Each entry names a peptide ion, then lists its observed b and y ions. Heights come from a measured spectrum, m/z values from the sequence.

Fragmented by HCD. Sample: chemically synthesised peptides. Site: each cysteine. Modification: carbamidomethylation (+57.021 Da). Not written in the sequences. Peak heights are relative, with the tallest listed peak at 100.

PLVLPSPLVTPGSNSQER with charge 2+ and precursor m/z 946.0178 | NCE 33
175.119;4 <y1>
211.144;69 <b2>
310.213;81 <b3>
423.297;13 <b4>
520.349;2 <b5>
607.381;3 <b6>
633.295;1 <y5>
642.831;5 <y12 2+>
686.347;1 <y13 2+>
734.873;2 <y14 2+>
777.349;2 <y7>
791.415;4 <y15 2+>
874.401;27 <y8>
975.449;20 <y9>
1074.517;10 <y10>
1187.601;3 <y11>
1284.654;22 <y12>
1371.686;9 <y13>
1468.739;100 <y14>
1581.823;8 <y15>
1680.891;2 <y16>

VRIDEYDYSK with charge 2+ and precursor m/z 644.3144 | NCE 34
147.113;24 <y1>
234.145;30 <y2>
256.177;4 <b2>
397.208;18 <y3>
446.214;2 <b7 2+>
484.288;13 <b4>
512.235;3 <y4>
527.746;5 <b8 2+>
571.262;1 <b9 2+>
613.330;14 <b5>
675.298;2 <y5>
776.394;7 <b6>
804.341;3 <y6>
891.421;100 <b7>
919.368;2 <y7>
1032.452;4 <y8>
1054.484;20 <b8>
1141.516;12 <b9>

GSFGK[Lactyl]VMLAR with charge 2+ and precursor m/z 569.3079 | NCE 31
145.061;11 <b2>
175.119;31 <y1>
246.156;24 <y2>
292.129;3 <b3>
349.151;7 <b4>
359.240;37 <y3>
395.236;8 <y6 2+>
423.747;2 <y7 2+>
490.281;63 <y4>
497.281;9 <y8 2+>
540.797;1 <y9 2+>
549.267;8 <b5>
589.349;94 <y5>
648.335;3 <b6>
779.376;1 <b7>
789.465;32 <y6>
846.487;100 <y7>
963.497;1 <b9>
993.555;11 <y8>

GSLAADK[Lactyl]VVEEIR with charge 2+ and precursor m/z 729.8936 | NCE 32
145.061;4 <b2>
175.119;37 <y1>
258.145;61 <b3>
288.203;43 <y2>
329.182;25 <b4>
400.219;11 <b5>
417.246;35 <y3>
472.774;5 <y7 2+>
515.246;9 <b6>
546.288;50 <y4>
565.806;2 <y9 2+>
601.325;2 <y10 2+>
642.838;1 <b12 2+>
645.357;68 <y5>
657.867;4 <y11 2+>
701.383;1 <y12 2+>
715.362;5 <b7>
744.425;60 <y6>
814.430;6 <b8>
913.499;1 <b9>
944.541;51 <y7>
1042.542;1 <b10>
1059.568;78 <y8>
1130.605;100 <y9>
1171.584;1 <b11>
1201.642;68 <y10>
1284.668;1 <b12>
1314.726;1 <y11>

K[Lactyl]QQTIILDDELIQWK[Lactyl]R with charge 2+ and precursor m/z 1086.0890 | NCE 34
175.119;26 <y1>
329.182;92 <b2>
375.235;13 <y2>
457.241;32 <b3>
558.288;24 <b4>
561.314;21 <y3>
671.372;16 <b5>
689.373;40 <y4>
784.456;4 <b6>
802.457;24 <y5>
915.541;21 <y6>
1044.584;36 <y7>
1159.611;47 <y8>
1274.638;58 <y9>
1387.722;98 <y10>
1500.806;100 <y11>
1613.890;29 <y12>
1714.937;21 <y13>
1842.996;9 <y14>

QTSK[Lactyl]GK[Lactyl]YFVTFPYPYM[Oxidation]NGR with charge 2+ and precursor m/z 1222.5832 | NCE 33
175.119;45 <y1>
230.114;18 <b2>
317.146;15 <b3>
346.183;18 <y3>
574.283;39 <b5>
753.335;61 <y6>
1013.451;100 <y8>
1160.519;30 <y9>
1261.567;39 <y10>
1360.635;23 <y11>
1507.704;34 <y12>

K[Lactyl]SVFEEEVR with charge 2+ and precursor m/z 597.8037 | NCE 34
175.119;13 <y1>
274.187;22 <y2>
288.155;27 <b2>
387.224;24 <b3>
403.230;10 <y3>
404.695;1 <y6 2+>
532.273;21 <y4>
534.292;1 <b4>
661.315;35 <y5>
792.377;1 <b6>
808.384;100 <y6>
907.452;81 <y7>
994.484;83 <y8>

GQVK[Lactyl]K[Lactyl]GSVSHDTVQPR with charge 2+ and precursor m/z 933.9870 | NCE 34
175.119;8 <y1>
186.087;39 <b2>
272.172;27 <y2>
285.156;21 <b3>
400.230;12 <y3>
485.272;23 <b4>
600.346;26 <y5>
691.855;9 <y12 2+>
715.373;16 <y6>
791.913;13 <y13 2+>
841.447;5 <y14 2+>
852.432;21 <y7>
939.464;44 <y8>
1038.533;13 <y9>
1125.565;17 <y10>
1182.586;100 <y11>
1382.702;48 <y12>
1582.818;26 <y13>
1595.802;8 <b14>